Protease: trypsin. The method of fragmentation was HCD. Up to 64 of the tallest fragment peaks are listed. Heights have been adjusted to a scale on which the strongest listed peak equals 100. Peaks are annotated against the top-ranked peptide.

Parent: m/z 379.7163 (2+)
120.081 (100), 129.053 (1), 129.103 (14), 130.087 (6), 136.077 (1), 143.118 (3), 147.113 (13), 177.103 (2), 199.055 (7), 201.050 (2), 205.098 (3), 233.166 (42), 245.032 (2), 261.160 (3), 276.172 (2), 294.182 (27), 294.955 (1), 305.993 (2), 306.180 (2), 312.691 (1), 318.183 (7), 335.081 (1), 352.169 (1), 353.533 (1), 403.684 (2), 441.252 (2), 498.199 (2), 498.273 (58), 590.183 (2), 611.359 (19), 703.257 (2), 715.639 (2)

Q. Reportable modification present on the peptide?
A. No, nothing to report.

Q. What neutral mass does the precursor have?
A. 757.418 Da. Working: subtract the proton mass 1.00728 from the m/z, then multiply by 2.

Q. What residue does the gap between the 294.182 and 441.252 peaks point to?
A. Measured gap 147.070 versus residue mass 147.068: a match to phenylalanine (F).

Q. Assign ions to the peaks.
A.
mz,ion
147.113,y1
294.182,y2
441.252,y3
498.273,y4
611.359,y5
306.180,y5^2
261.160,b2
318.183,b3
129.103,y1-H2O
130.087,y1-NH3
276.172,y2-H2O
233.166,a2
177.103,internal GF-CO
205.098,internal GF
352.169,internal GFF
120.081,imm(F)

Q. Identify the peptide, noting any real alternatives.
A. FLGFFK
Conf.: 98%

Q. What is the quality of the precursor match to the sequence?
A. The deviation from the calculated m/z of 379.7154 is +2.3 ppm.

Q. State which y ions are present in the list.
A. y1, y2, y3, y4 and y5.

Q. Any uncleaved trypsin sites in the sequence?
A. Count: 0.

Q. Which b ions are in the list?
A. b2 and b3.